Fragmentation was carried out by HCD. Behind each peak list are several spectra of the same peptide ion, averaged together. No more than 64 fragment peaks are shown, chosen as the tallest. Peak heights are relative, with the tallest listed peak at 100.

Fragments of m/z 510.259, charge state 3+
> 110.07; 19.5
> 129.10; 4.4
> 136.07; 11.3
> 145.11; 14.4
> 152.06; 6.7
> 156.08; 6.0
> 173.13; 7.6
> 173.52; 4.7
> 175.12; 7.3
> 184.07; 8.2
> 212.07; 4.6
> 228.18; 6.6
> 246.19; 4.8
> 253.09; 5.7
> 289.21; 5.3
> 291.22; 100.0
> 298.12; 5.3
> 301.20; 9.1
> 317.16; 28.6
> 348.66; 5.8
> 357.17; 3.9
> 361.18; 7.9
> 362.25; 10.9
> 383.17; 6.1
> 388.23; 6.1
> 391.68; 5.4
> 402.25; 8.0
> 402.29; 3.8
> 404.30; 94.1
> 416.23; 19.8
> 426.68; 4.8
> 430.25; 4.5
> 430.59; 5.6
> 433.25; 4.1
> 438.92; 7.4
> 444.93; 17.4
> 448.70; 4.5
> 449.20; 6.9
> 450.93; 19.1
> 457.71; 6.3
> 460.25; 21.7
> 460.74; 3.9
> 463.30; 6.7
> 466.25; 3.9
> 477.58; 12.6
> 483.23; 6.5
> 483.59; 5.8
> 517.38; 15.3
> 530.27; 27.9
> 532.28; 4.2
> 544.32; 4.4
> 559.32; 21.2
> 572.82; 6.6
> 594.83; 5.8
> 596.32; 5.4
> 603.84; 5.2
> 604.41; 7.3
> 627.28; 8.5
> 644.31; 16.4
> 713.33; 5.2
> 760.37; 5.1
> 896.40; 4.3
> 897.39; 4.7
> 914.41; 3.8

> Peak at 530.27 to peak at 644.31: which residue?
It works out to 114.04, which fits asparagine (N) (residue mass 114.04).

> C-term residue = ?
Lysine, symbol K.

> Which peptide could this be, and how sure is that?
(+144.10)-GDVNNS(+79.97)NSIIK(+144.10) - 0.95

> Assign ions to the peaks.
* 291.22 = y1
* 404.30 = y2
* 317.16 = b2
* 530.27 = b4
* 416.23 = b3
* 644.31 = b5
* 517.38 = y3
* 145.11 = tag ion
* 627.28 = b5-NH3
* 604.41 = y4
* 388.23 = a3
* 713.33 = b6-H3PO4
* 914.41 = b8-H3PO4

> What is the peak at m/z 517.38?
m/z 517.38 = y3; the last 3 residues (IIK), charge 1+.

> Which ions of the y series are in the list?
y1, y2, y3 and y4.

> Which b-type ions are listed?
b2, b3, b4 and b5.